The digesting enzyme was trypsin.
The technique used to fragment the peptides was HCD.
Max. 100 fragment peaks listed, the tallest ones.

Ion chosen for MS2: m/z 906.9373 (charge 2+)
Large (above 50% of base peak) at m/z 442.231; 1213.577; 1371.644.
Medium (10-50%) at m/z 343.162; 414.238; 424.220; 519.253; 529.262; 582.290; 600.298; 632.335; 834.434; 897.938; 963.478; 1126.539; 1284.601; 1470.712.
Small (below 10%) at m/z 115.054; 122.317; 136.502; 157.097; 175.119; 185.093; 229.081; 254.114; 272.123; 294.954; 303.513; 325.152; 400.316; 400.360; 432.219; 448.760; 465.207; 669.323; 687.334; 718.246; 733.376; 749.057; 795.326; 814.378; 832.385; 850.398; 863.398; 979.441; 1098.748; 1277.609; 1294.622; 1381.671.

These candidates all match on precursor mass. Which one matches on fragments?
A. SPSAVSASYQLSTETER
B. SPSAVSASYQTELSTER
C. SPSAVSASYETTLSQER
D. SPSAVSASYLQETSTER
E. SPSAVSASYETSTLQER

It is C, SPSAVSASYETTLSQER.

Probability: 99%
Peaks accounted for: y1 +R at 175.119 | y3 +QE at 432.219 | y4 +S at 519.253 | y5 +L at 632.335 | y6 +T at 733.376 | y7 +T at 834.434 | y8 +E at 963.478 | y9 +Y at 1126.539 | y10 +S at 1213.577 | y11 +A at 1284.601 | y12 +S at 1371.644 | y13 +V at 1470.712 | b2 +SP at 185.093 | b3 +S at 272.123 | b4 +A at 343.162 | b5 +V at 442.231 | b6 +S at 529.262 | b7 +A at 600.298 | b8 +S at 687.334 | b9 +Y at 850.398 | b10 +E at 979.441 | b13 +TTL at 1294.622 | b3-H2O at 254.114 | b4-H2O at 325.152 | b5-H2O at 424.220 | b7-H2O at 582.290 | b8-H2O at 669.323 | b9-H2O at 832.385 | a2 at 157.097 | a5 at 414.238 | precursor-H2O++ at 897.938